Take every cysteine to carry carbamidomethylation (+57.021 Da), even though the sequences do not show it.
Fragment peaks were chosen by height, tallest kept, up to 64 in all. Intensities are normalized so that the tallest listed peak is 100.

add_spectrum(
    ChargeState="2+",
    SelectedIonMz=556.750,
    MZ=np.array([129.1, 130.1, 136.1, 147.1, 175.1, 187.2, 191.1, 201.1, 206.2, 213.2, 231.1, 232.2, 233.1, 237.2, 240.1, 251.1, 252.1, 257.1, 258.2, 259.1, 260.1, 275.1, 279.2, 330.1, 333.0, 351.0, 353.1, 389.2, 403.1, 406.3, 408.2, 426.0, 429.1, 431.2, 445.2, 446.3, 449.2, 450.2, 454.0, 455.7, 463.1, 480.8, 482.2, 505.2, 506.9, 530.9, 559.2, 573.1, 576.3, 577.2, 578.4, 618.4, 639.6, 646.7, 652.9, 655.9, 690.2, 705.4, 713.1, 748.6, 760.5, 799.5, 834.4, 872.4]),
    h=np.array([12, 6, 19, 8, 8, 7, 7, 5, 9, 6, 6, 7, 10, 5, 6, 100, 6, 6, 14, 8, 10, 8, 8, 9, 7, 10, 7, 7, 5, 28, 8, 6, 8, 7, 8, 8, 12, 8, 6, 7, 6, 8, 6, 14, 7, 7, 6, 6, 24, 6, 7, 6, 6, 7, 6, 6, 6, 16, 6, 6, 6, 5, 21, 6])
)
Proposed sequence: DYEEAVMQK (near certain)
Monoisotopic mass: 1111.4856 Da
Backbone bonds with an ion: 7 of 8
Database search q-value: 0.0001
Source protein: DUF3007 family protein (Tery_4494, Q10W94)
Organism: Trichodesmium erythraeum
Residues whose order the peaks leave open: D1-Y2
Matched peaks:
251.1 a2
406.3 y3
576.3 y5
834.4 y7
136.1 Y immonium
705.4 y6
258.2 y2-NH3
505.2 y4
129.1 y1-H2O
275.1 y2
408.2 b3
147.1 y1
279.2 b2
389.2 y3-NH3
257.1 y2-H2O
577.2 y5 M+1

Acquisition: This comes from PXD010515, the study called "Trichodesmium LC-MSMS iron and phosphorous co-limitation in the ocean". In terms of species, the sample is from Trichodesmium erythraeum IMS101. Experimental condition: strain: IMS101. Protease: trypsin. Analysis was carried out on Orbitrap Fusion. Fragment masses are of low resolution, good to about 0.5 m/z.